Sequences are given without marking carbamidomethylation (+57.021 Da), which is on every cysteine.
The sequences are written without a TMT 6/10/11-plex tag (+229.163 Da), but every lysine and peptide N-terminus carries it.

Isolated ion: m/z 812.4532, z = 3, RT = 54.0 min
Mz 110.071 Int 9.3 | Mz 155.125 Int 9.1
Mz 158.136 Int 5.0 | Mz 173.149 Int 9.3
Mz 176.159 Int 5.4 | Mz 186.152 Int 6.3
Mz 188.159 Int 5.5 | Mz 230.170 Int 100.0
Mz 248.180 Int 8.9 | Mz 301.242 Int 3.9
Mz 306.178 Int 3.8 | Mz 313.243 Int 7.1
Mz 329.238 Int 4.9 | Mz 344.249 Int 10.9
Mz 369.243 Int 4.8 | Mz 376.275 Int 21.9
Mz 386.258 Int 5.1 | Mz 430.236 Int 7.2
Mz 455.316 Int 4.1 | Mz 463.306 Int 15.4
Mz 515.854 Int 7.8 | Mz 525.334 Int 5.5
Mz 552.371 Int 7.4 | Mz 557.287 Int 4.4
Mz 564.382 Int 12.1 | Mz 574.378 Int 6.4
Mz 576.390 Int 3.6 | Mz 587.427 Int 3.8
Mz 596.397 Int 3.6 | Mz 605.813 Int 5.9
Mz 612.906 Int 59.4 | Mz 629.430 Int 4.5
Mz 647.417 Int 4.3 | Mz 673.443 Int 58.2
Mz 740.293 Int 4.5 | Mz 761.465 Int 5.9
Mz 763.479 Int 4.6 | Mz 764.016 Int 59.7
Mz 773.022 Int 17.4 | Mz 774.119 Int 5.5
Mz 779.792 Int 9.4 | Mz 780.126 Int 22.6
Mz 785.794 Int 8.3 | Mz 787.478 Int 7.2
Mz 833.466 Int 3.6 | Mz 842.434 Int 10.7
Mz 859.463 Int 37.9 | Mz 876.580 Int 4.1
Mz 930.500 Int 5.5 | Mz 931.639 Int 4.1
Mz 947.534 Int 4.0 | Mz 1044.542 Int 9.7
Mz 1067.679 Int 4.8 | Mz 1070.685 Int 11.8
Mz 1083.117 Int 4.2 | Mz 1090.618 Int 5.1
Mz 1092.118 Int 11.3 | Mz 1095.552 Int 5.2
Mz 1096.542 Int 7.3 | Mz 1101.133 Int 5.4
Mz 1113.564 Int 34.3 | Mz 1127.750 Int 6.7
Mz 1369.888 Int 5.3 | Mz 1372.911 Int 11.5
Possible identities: {"RVGMADANS(ph)PPKPLSK": "99%"}
Modifications: phosphorylation on S9; Chemical formula: C95[13C]12H183N25[15N]3O31PS; Calculated monoisotopic mass: 2434.3376 Da; Precursor error: +0.1 ppm; Matched intensity: 59%; Bonds covered: 10 of 15; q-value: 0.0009; Source protein: DNA (cytosine-5)-methyltransferase 1 (DNMT1, P26358); Position in protein: 119-134; Protein's organism: Homo sapiens; Observed mass: 2434.338 Da; Order not fixed by the main ion series: R1-D6
Labelled peaks:
230.170  tag ion
376.275  y1
430.236  b6 2+
455.316  int. PK
463.306  y2
515.854  y5 2+
525.334  b3-NH3
552.371  int. PPK
557.287  b9-H3PO4 2+
564.382  y6 2+
576.390  y3
605.813  b10-H3PO4 2+
612.906  y7 2+
647.417  y8-H3PO4 2+
673.443  y4
779.792  prec-H3PO4 3+
780.126  prec-H3PO4 3+ iso1
842.434  b6-NH3
859.463  b6
930.500  b7
1044.542  b8
1113.564  b9-H3PO4
1127.750  y6

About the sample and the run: Species sampled: Homo sapiens. Enzyme used for proteolysis: trypsin. Spectra were acquired on Q Exactive.